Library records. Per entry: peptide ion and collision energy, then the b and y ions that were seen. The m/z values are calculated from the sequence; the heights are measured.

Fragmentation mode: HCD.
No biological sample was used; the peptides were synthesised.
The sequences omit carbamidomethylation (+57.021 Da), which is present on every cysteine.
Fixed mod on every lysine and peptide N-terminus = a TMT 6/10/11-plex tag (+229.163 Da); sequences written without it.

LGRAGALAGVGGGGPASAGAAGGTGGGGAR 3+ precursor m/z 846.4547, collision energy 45
    175.12, 1000 (y1)
    246.16, 60 (y2)
    278.69, 40 (b3^2)
    303.18, 50 (y3)
    342.72, 30 (b5^2)
    343.25, 310 (b1)
    360.20, 100 (y4)
    378.24, 120 (b6^2)
    400.28, 120 (b2)
    417.22, 80 (y5)
    434.78, 170 (b7^2)
    470.30, 180 (b8^2)
    474.24, 250 (y6)
    498.81, 460 (b9^2)
    548.35, 180 (b10^2)
    556.38, 110 (b3)
    575.29, 150 (y7)
    576.86, 210 (b11^2)
    605.37, 310 (b12^2)
    632.31, 200 (y8)
    633.88, 580 (b13^2)
    662.39, 690 (b14^2)
    689.33, 530 (y9)
    710.91, 90 (b15^2)
    746.43, 120 (b16^2)
    755.47, 100 (b6)
    760.37, 550 (y10)
    789.95, 60 (b17^2)
    831.41, 280 (y11)
    868.56, 150 (b7)
    888.43, 820 (y12)
    939.59, 100 (b8)
    959.47, 540 (y13)
    996.62, 410 (b9)
    1046.50, 500 (y14)
    1095.68, 70 (b10)
    1117.53, 220 (y15)
    1152.71, 50 (b11)
    1209.73, 90 (b12)
    1214.59, 140 (y16)
    1266.75, 130 (b13)
    1271.61, 60 (y17)
    1323.77, 320 (b14)
    1442.67, 130 (y20)

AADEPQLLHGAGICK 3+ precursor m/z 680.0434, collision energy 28
    301.21, 40 (b1)
    372.24, 30 (b2)
    376.28, 90 (y1)
    417.74, 20 (y6^2)
    486.27, 1000 (y7^2)
    487.27, 350 (b3)
    536.31, 360 (y2)
    542.81, 150 (y8^2)
    599.35, 70 (y9^2)
    602.83, 560 (b9^2)
    616.31, 480 (b4)
    631.34, 470 (b10^2)
    649.39, 120 (y3)
    666.86, 480 (b11^2)
    695.37, 250 (b12^2)
    706.41, 500 (y4)
    711.91, 230 (y11^2)
    713.37, 30 (b5)
    751.91, 170 (b13^2)
    776.43, 120 (y12^2)
    777.45, 300 (y5)
    831.93, 20 (b14^2)
    834.47, 1000 (y6)
    841.43, 390 (b6)
    869.46, 20 (y14^2)
    954.51, 330 (b7)
    971.53, 370 (y7)
    1067.59, 500 (b8)
    1084.61, 70 (y8)
    1197.70, 10 (y9)

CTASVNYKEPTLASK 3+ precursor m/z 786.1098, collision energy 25
    376.28, 60 (y1)
    390.20, 90 (b1)
    423.27, 20 (y6^2)
    463.31, 80 (y2)
    491.25, 40 (b2)
    534.34, 110 (y3)
    562.29, 40 (b3)
    647.43, 50 (y4)
    649.32, 30 (b4)
    666.42, 80 (y8^2)
    691.88, 270 (b8^2)
    747.95, 70 (y9^2)
    756.40, 1000 (b9^2)
    804.97, 110 (y10^2)
    845.53, 490 (y6)
    854.51, 40 (y11^2)
    855.45, 90 (b11^2)
    862.43, 40 (b6)
    898.02, 80 (y12^2)
    911.99, 130 (b12^2)
    933.54, 80 (y13^2)
    947.51, 100 (b13^2)
    974.57, 90 (y7)
    984.06, 130 (y14^2)
    991.03, 30 (b14^2)
    1025.49, 20 (b7)
    1511.79, 20 (b9)

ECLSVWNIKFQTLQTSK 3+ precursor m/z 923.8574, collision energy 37
    359.21, 430 (b1)
    376.28, 980 (y1)
    463.31, 380 (y2)
    519.24, 610 (b2)
    564.36, 410 (y3)
    632.33, 390 (b3)
    692.41, 220 (y4)
    719.36, 1000 (b4)
    794.95, 230 (b9^2)
    805.50, 260 (y5)
    818.43, 600 (b5)
    868.48, 120 (b10^2)
    906.55, 120 (y6)
    932.51, 120 (b11^2)
    983.04, 100 (b12^2)
    1004.51, 250 (b6)
    1034.60, 140 (y7)
    1118.55, 490 (b7)
    1181.67, 230 (y8)
    1231.63, 230 (b8)

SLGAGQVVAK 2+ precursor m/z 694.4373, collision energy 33
    317.20, 770 (b1)
    376.28, 940 (y1)
    430.29, 840 (b2)
    447.31, 990 (y2)
    487.31, 390 (b3)
    536.34, 90 (y9^2)
    546.38, 1000 (y3)
    558.34, 650 (b4)
    615.37, 230 (b5)
    645.45, 580 (y4)
    743.42, 790 (b6)
    773.51, 240 (y5)
    830.53, 660 (y6)
    842.49, 800 (b7)
    901.57, 230 (y7)
    941.56, 520 (b8)
    958.59, 710 (y8)
    1012.60, 380 (b9)
    1071.67, 290 (y9)